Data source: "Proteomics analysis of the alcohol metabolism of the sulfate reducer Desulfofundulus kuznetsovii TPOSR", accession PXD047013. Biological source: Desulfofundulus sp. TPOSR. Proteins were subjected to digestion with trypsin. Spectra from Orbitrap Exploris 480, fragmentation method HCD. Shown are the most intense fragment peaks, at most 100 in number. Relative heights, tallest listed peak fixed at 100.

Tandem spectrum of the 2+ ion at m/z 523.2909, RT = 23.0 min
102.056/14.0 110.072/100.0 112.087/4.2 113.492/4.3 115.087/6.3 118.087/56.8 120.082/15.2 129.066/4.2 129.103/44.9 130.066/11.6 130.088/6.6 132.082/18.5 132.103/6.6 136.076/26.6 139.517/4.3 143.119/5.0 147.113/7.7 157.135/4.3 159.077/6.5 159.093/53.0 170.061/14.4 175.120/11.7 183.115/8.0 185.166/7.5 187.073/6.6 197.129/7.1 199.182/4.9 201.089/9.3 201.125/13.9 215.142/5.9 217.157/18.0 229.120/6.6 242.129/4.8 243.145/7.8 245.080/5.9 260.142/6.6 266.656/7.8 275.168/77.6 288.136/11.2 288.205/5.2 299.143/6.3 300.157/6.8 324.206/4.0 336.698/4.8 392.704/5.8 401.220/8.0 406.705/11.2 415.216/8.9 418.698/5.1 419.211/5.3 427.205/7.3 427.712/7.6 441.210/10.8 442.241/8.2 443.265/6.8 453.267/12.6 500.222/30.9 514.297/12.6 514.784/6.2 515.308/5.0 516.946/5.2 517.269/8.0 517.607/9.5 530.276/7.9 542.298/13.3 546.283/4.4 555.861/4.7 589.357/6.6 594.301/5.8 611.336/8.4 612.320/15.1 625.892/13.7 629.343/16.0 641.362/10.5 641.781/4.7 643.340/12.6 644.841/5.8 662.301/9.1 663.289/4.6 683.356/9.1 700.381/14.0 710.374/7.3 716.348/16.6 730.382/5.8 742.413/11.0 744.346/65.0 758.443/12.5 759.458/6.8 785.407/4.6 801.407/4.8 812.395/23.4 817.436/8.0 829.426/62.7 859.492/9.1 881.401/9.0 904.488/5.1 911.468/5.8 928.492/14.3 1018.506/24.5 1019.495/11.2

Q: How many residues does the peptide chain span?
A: Length: 9 residues.

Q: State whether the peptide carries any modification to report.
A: No.

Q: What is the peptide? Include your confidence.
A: WTNKVAEVV
Certainty: confident, 99%

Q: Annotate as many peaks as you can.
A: y1 at 118.087 | y2 at 217.157 | y7 at 758.443 | y8 at 859.492 | b2 at 288.136 | b4 at 530.276 | b5 at 629.343 | b6 at 700.381 | b7 at 829.426 | b7++ at 415.216 | b8 at 928.492 | b5-H2O at 611.336 | b5-NH3 at 612.320 | b6-NH3 at 683.356 | b7-NH3 at 812.395 | b7-NH3++ at 406.705 | b8-NH3 at 911.468 | a2 at 260.142 | internal-VAE at 300.157 | internal-TNKV at 443.265 | imm. E at 102.056 | imm. W at 159.093